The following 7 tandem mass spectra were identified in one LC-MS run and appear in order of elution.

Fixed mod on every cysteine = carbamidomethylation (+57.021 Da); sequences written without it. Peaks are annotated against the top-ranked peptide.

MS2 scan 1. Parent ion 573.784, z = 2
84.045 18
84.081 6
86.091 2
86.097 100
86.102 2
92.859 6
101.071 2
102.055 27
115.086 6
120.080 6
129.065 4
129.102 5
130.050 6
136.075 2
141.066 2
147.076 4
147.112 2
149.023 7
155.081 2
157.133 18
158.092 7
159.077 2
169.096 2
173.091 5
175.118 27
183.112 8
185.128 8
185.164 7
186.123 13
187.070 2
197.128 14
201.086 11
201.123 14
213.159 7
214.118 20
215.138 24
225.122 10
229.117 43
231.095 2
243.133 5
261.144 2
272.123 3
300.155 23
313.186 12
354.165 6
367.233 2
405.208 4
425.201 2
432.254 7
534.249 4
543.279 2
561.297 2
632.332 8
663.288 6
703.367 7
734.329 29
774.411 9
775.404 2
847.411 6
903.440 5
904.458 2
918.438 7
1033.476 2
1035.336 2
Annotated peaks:
m/z 84.045: immonium E-H2O
m/z 86.097: immonium L/I
m/z 102.055: immonium E
m/z 157.133: internal AI-CO
m/z 158.092: y1-NH3+
m/z 159.077: internal DA-CO
m/z 173.091: internal AE-CO
m/z 175.118: y1+
m/z 185.128: internal AI
m/z 187.070: internal DA
m/z 201.086: internal AE
m/z 201.123: a2+
m/z 229.117: b2+
m/z 231.095: internal ET
m/z 300.155: b3+
m/z 405.208: y3+
m/z 534.249: y4+
m/z 663.288: y5+
m/z 734.329: y6+
m/z 847.411: y7+
m/z 1033.476: y9+
Assignment: LDAIAEETER (prob. 99%)
Chemical formula: C47H79N13O20; Calculated mass: 1145.5564 Da; Protein match: DNA gyrase subunit B (gyrB_2, A0A9W6GW22)

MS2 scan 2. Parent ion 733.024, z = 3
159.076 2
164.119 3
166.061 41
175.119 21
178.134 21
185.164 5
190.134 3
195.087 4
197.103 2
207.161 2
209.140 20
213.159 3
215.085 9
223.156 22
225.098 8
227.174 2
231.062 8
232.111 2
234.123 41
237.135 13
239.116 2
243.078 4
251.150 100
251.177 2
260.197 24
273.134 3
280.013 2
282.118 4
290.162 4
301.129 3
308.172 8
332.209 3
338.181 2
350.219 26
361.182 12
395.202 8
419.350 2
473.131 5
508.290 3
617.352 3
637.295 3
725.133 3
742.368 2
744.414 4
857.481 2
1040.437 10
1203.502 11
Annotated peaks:
m/z 175.119: y1+
m/z 185.164: internal VL-CO
m/z 195.087: internal HG
m/z 197.103: internal SH-CO
m/z 209.140: internal HV-CO
m/z 213.159: internal VL
m/z 223.156: a2+
m/z 225.098: internal SH
m/z 237.135: internal HV
m/z 251.150: b2+
m/z 273.134: internal HY-CO
m/z 282.118: internal SHG
m/z 301.129: internal HY
m/z 308.172: internal HGL
m/z 332.209: b3-H2O+
m/z 338.181: internal LSH
m/z 350.219: b3+
m/z 361.182: y3+
m/z 395.202: internal LSHG
m/z 637.295: y5+
m/z 744.414: b7+
m/z 1040.437: y9+
m/z 1203.502: y10+
Assignment: LHVLSHGLHYGSCVFEGER (prob. 90%)
Chemical formula: C97H145N29O28S; Calculated mass: 2196.0535 Da; Protein match: Branched-chain-amino-acid aminotransferase (ilvE, A0A9W6GUX2)

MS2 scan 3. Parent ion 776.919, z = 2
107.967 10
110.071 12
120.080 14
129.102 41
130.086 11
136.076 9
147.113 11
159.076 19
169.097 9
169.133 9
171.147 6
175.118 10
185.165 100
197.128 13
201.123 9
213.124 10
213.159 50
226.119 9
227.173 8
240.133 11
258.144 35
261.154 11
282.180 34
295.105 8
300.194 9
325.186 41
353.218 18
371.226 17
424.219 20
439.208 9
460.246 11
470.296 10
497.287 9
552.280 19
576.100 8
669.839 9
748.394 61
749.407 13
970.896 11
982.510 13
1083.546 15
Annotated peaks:
m/z 120.080: immonium F
m/z 129.102: y1-H2O+
m/z 130.086: y1-NH3+
m/z 136.076: immonium Y
m/z 147.113: y1+
m/z 159.076: internal SA
m/z 169.133: internal PV-CO
m/z 185.165: a2+
m/z 197.128: internal PV
m/z 201.123: internal VT
m/z 213.159: b2+
m/z 240.133: internal VSA-H2O
m/z 258.144: internal VSA
m/z 261.154: y2+
m/z 282.180: b3-H2O+
m/z 300.194: b3+
m/z 325.186: internal PVQ
m/z 353.218: b4-H2O+
m/z 371.226: b4+
m/z 424.219: y3+
m/z 470.296: b5+
m/z 552.280: y4+
m/z 748.394: y6+
m/z 982.510: y8+
m/z 1083.546: y9+
Assignment: LVSAVTSFPVQYNK (prob. 99%)
Chemical formula: C72H113N17O21; Calculated mass: 1551.8297 Da

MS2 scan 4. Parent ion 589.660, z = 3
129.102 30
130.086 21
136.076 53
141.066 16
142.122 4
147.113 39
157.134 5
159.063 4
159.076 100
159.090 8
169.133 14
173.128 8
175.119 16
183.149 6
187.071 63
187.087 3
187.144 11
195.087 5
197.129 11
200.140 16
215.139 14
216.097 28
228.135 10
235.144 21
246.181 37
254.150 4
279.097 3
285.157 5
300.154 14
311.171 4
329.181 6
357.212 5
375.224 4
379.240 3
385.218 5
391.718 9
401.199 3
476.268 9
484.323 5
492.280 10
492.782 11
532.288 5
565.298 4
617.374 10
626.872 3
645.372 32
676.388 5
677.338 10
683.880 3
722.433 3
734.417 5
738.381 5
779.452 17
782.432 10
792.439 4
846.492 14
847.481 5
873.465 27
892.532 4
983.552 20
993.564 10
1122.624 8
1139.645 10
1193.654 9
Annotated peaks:
m/z 129.102: y1-H2O+
m/z 130.086: y1-NH3+
m/z 147.113: y1+
m/z 159.076: a2+
m/z 187.071: b2+
m/z 187.144: internal LT-CO
m/z 195.087: internal HG
m/z 197.129: internal LT-H2O
m/z 200.140: internal NI-CO
m/z 215.139: internal LT
m/z 216.097: internal TN
m/z 228.135: internal NI
m/z 246.181: y2+
m/z 285.157: internal NIG
m/z 300.154: b3+
m/z 311.171: internal LTN-H2O
m/z 329.181: internal LTN
m/z 357.212: y3-H2O+
m/z 375.224: y3+
m/z 401.199: b4+
m/z 476.268: y4+
m/z 492.280: y9++
m/z 492.782: y9++ M+1
m/z 626.872: y12++
m/z 676.388: y6+
m/z 683.880: y13++
m/z 734.417: y14++
m/z 782.432: y15-NH3++
m/z 846.492: y8+
m/z 983.552: y9+
m/z 1122.624: y11-NH3+
m/z 1139.645: y11+
Assignment: DALTNIGVHGLTVTEVK (prob. 99%)
Chemical formula: C77H131N21O26; Calculated mass: 1765.9574 Da

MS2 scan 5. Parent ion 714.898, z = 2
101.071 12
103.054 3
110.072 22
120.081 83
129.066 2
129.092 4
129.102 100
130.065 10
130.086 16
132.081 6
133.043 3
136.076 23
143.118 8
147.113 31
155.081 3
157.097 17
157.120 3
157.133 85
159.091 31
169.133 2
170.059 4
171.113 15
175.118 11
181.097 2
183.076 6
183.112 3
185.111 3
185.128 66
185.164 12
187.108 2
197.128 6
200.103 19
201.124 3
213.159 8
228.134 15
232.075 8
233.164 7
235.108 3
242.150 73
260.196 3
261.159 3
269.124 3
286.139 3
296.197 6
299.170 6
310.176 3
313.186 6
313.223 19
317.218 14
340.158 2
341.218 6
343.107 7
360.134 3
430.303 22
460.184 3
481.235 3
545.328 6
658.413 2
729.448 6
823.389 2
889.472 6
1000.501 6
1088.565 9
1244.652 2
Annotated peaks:
m/z 101.071: immonium Q
m/z 129.102: y1-H2O+
m/z 130.086: y1-NH3+
m/z 133.043: immonium C(cam)
m/z 143.118: internal LG-CO
m/z 147.113: y1+
m/z 157.097: internal GV
m/z 157.133: a2+
m/z 171.113: internal LG
m/z 185.128: b2+
m/z 200.103: internal AQ
m/z 228.134: internal GVA
m/z 232.075: internal CA
m/z 242.150: b3+
m/z 260.196: y2+
m/z 286.139: internal DLG
m/z 299.170: internal VAQ
m/z 313.223: a4+
m/z 317.218: y3+
m/z 341.218: b4+
m/z 360.134: internal AQC
m/z 430.303: y4+
m/z 460.184: internal CALD
m/z 545.328: y5+
m/z 658.413: y6+
m/z 729.448: y7+
m/z 889.472: y8+
Assignment: ALGVAQCALDLGLK (prob. 99%)
Chemical formula: C62H109N17O19S; Calculated mass: 1427.7806 Da

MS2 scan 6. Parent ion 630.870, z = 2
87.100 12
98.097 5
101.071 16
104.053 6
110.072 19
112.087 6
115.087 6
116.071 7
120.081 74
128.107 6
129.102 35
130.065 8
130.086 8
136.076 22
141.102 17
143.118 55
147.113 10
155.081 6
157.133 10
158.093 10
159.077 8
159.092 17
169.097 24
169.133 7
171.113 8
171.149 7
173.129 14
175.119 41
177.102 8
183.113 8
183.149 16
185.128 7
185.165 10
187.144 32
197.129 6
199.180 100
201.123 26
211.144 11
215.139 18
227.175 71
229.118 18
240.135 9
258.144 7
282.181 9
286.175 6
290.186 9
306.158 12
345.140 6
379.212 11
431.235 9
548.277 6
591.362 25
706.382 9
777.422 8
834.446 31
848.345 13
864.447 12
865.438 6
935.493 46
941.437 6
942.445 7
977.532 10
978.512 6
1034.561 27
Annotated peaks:
m/z 112.087: immonium R-NH3
m/z 120.081: immonium F
m/z 143.118: internal LG-CO
m/z 158.093: y1-NH3+
m/z 159.077: internal TG
m/z 171.113: internal LG
m/z 173.129: internal VT-CO
m/z 175.119: y1+
m/z 183.113: internal VT-H2O
m/z 199.180: a2+
m/z 201.123: internal VT
m/z 227.175: b2+
m/z 240.135: internal VTG-H2O
m/z 258.144: internal VTG
m/z 345.140: internal TGAD
m/z 379.212: y3+
m/z 591.362: y5+
m/z 706.382: y6+
m/z 777.422: y7+
m/z 834.446: y8+
m/z 935.493: y9+
m/z 1034.561: y10+
Assignment: LLVTGADVLGFR (prob. 99%)
Chemical formula: C58H97N15O16; Calculated mass: 1259.7238 Da

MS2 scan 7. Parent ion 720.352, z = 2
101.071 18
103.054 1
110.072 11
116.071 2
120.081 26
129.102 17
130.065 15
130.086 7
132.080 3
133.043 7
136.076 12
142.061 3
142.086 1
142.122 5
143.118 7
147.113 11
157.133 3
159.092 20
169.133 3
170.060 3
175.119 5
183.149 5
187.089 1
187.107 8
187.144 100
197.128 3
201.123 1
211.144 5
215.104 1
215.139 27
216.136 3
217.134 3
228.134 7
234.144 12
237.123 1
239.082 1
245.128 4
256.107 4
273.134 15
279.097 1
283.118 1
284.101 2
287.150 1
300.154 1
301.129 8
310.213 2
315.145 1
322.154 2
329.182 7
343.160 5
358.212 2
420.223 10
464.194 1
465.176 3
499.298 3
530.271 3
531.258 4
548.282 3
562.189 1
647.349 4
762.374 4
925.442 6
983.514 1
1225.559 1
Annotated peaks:
m/z 101.071: immonium Q
m/z 129.102: y1-H2O+
m/z 130.086: y1-NH3+
m/z 136.076: immonium Y
m/z 147.113: y1+
m/z 159.092: immonium W
m/z 187.107: internal DV-CO
m/z 187.144: a2+
m/z 197.128: b2-H2O+
m/z 215.104: internal DV
m/z 215.139: b2+
m/z 216.136: y2-H2O+
m/z 228.134: internal LN
m/z 234.144: y2+
m/z 273.134: internal NW-CO
m/z 279.097: internal YD
m/z 287.150: internal QW-CO
m/z 301.129: internal NW
m/z 315.145: internal QW
m/z 329.182: b3+
m/z 343.160: internal DVQ
m/z 420.223: y3+
m/z 464.194: internal NWY
m/z 465.176: internal WYD
m/z 530.271: y4-H2O+
m/z 531.258: y4-NH3+
m/z 548.282: y4+
m/z 647.349: y5+
m/z 762.374: y6+
m/z 925.442: y7+
m/z 1225.559: y9+
Assignment: TLNWYDVQWSK (prob. 99%)
Chemical formula: C68H94N16O19; Calculated mass: 1438.6881 Da

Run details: Microbial communities from a methane-fed bioreactor using selenate as the electron acceptor were studied to link community members to methane oxidation and selenate reduction. Metagenomes from biological replicates served as the protein database for metaproteomic detection of expressed proteins. The sample: organism: bioreactor microbial community (Methylocystis, Pseudoxanthomonas, Meiothermus); treatment: methane with selenate as electron acceptor. enzyme=trypsin. The mass spectrometer used was Q Exactive Plus, with HCD as the fragmentation method.